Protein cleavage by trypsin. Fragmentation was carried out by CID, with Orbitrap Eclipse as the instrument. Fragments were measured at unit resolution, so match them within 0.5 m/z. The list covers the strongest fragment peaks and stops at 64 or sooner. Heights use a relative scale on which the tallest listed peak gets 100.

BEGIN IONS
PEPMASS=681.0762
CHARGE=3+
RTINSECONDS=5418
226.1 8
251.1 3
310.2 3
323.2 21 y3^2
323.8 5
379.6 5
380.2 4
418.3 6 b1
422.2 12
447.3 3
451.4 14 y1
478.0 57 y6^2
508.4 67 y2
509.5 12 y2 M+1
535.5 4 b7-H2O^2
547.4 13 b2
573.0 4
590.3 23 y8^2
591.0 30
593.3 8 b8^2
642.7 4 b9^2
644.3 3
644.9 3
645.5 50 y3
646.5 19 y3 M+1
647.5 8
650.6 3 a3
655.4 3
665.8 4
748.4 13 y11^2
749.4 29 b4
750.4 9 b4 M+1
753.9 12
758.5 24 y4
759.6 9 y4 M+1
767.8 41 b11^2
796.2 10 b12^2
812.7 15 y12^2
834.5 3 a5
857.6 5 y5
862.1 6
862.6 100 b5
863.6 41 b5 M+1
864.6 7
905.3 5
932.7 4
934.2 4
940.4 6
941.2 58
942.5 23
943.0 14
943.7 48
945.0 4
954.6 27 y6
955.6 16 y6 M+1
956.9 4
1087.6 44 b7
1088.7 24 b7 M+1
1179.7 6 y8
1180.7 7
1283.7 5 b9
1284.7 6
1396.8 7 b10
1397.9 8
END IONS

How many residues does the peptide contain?
Its length is 13 residues.

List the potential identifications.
{"[+304.2071]-LEMALPQPVLHGK[+304.2071]": "very strong"}

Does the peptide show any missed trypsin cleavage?
No site was missed.

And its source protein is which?
Cyclic nucleotide-gated channel beta-1 (Cngb1, E1AZ71), residues 290 to 302.

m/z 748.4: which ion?
That's y11^2 at m/z 748.4, in other words the last 11 residues (MALPQPVLHGK), charge 2+.

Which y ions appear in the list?
y1, y2, y3, y4, y5, y6, y8, y11 and y12.